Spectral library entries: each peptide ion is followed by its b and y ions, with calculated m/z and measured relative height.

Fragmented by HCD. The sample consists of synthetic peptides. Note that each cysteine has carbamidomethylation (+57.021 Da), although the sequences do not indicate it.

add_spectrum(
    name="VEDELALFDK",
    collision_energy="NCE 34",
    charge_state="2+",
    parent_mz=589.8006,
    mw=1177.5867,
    mz_array=np.array([147.113, 229.118, 262.140, 344.145, 409.208, 473.188, 522.292, 593.329, 706.413, 835.456, 950.483, 1079.526]),
    intensity_array=np.array([28, 71, 38, 21, 71, 4, 52, 56, 35, 20, 100, 41]),
    assignment=["y1", "b2", "y2", "b3", "y3", "b4", "y4", "y5", "y6", "y7", "y8", "y9"]
)

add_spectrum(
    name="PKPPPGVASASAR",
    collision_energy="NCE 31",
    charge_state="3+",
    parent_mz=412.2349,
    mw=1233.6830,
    mz_array=np.array([175.119, 226.155, 246.132, 246.156, 287.671, 323.208, 333.188, 337.205, 372.724, 404.225, 408.222, 420.261, 456.749, 491.257, 505.275, 562.294, 574.335, 661.363, 673.403, 718.384, 744.440, 815.437, 912.490]),
    intensity_array=np.array([13, 19, 3, 3, 2, 27, 25, 9, 3, 44, 12, 9, 30, 100, 21, 96, 16, 8, 9, 18, 1, 14, 4]),
    assignment=["y1", "b2", "y5^2", "y2", "b6^2", "b3", "y3", "b7^2", "b8^2", "y4", "y9^2", "b4", "y10^2", "y5", "y11^2", "y6", "b6", "y7", "b7", "y8", "b8", "y9", "y10"]
)

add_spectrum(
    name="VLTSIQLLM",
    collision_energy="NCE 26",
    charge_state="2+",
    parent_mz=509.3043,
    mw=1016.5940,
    mz_array=np.array([150.058, 213.160, 263.142, 642.382, 755.466, 805.449]),
    intensity_array=np.array([100, 17, 30, 40, 76, 12]),
    assignment=["y1", "b2", "y2", "b6", "b7", "y7"]
)

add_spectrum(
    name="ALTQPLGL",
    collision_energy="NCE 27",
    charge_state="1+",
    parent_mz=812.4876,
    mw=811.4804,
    mz_array=np.array([185.128, 286.176, 302.207, 399.260, 414.235, 511.287, 527.319, 624.372, 628.366, 681.393]),
    intensity_array=np.array([8, 4, 3, 100, 6, 5, 5, 6, 2, 4]),
    assignment=["b2", "b3", "y3", "y4", "b4", "b5", "y5", "b6", "y6", "b7"]
)